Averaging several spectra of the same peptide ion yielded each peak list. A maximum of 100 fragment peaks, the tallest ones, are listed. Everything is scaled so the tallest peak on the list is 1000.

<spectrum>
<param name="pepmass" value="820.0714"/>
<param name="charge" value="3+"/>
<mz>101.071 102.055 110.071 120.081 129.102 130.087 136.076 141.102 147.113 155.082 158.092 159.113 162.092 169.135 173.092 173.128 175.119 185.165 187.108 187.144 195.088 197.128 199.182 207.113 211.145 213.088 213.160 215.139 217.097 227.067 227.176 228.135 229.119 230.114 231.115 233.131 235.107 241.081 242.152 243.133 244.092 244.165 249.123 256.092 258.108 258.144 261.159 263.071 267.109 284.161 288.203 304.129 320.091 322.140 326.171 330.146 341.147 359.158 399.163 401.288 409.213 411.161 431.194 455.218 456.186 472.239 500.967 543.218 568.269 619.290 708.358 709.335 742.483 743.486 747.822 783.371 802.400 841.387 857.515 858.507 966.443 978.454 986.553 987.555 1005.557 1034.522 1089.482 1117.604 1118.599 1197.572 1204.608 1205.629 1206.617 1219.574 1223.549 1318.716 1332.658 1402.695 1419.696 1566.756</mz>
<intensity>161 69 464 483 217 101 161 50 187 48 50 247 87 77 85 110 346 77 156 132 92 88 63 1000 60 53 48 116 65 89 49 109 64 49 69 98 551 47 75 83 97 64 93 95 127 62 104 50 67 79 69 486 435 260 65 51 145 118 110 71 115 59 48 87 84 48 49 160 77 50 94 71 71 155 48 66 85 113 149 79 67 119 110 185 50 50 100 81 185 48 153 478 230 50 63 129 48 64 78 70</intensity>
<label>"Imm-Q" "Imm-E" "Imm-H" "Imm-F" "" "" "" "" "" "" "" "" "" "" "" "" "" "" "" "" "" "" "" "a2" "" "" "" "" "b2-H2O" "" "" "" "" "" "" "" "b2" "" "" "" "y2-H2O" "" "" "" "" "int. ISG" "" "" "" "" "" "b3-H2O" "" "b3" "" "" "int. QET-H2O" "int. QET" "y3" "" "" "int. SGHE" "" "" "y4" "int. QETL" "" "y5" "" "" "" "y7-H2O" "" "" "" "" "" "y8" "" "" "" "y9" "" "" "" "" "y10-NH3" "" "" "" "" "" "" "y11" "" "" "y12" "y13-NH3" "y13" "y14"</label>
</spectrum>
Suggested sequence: SFSVQETLFSLLQHNAISGHEN [99%]
Modifications: none | Molecular formula: C108H164N30O36 | Intensity explained: 40% | Backbone bonds with an ion: 11 of 21 | From protein: Putative aminopeptidase SgcX (sgcX, P39366)

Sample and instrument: The sample originates from Escherichia coli. Ions fragmented via HCD.